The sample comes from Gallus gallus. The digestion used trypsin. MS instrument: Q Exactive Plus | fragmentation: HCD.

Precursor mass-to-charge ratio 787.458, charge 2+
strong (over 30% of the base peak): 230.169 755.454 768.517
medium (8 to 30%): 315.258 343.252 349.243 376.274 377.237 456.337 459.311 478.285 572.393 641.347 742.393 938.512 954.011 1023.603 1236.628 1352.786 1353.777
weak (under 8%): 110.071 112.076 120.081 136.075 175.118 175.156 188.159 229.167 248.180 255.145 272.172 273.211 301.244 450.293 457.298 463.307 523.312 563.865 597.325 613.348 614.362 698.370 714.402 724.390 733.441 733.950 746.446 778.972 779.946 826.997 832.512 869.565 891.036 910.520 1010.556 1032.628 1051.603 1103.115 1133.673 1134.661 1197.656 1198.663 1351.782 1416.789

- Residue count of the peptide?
  Residues: 9.

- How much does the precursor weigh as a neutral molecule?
  The value is 1572.901 Da, the product of (m/z − 1.00728) and 2.

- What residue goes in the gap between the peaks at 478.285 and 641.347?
  A gap of 163.062 fits tyrosine (Y), residue mass 163.063.

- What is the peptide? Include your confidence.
  (+229.16)-FTYTPVIM(+15.99)K(+229.16)
How sure: high

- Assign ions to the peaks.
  [(376.274, "y(1)"), (523.312, "y(2)"), (832.512, "y(5)"), (377.237, "b(1)"), (478.285, "b(2)"), (641.347, "b(3)"), (742.393, "b(4)"), (938.512, "b(6)"), (1051.603, "b(7)"), (459.311, "y(2)-CH4SO"), (572.393, "y(3)-CH4SO"), (768.517, "y(5)-CH4SO"), (869.565, "y(6)-CH4SO"), (1032.628, "y(7)-CH4SO"), (1133.673, "y(8)-CH4SO"), (724.390, "b(4)-H2O"), (349.243, "a(1)"), (450.293, "a(2)"), (613.348, "a(3)"), (714.402, "a(4)"), (910.520, "a(6)"), (1023.603, "a(7)"), (755.454, "precursor-CH4SO++"), (120.081, "Imm-F"), (136.075, "Imm-Y"), (230.169, "whole tag")]

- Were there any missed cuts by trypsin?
  There are none.

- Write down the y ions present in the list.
  y1, y2 and y5.

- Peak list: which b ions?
  b1, b2, b3, b4, b6 and b7.

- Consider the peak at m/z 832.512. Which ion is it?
  At m/z 832.512: y(5), corresponding to the last 5 residues (PVIMK), charge 1+.